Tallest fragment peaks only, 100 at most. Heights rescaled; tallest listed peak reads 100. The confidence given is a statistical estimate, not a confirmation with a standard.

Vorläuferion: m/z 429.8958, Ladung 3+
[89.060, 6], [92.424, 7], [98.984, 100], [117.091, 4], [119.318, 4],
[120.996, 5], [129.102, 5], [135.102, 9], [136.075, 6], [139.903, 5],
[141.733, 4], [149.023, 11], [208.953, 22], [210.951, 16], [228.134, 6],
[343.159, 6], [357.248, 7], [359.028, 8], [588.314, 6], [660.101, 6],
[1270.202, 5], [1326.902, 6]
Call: NLDMILGLENR
P(correct): 0.90
Chemical formula: C54H94N16O18S
Calculated monoisotopic mass: 1286.6653 Da
Mass error: +0.2 ppm
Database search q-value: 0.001
Observed mass: 1286.666 Da
Order not shown by the fragments: N1-L2, M4-L6, G7-R11
Assigned peaks:
- y5, 588.314
- b3, 343.159
- b2, 228.134

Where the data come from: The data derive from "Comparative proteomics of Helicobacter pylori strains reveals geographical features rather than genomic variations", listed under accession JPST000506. Proteins were cut into peptides with trypsin.